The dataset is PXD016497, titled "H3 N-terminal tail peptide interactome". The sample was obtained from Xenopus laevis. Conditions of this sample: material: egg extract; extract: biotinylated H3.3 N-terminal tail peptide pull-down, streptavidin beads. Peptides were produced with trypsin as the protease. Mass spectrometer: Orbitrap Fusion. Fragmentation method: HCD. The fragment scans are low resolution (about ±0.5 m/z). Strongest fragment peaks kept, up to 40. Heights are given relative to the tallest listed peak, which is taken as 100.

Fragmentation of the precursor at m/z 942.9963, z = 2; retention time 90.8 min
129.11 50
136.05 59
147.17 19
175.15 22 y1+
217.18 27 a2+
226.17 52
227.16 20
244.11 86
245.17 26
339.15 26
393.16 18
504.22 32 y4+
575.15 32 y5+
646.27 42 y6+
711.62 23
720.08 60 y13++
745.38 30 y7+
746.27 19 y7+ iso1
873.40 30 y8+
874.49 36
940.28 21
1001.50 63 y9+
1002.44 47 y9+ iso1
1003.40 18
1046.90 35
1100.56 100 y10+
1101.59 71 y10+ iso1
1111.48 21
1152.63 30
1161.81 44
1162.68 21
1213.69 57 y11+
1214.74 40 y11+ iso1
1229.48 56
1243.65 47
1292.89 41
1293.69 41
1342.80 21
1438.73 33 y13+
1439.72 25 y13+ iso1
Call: LMDSPQIVQQVAASLER
Est. probability: 99%
Modifications: none
Calculated monoisotopic mass: 1883.9775 Da
Mass error: +0.3 ppm
Bond coverage: 10 of 16
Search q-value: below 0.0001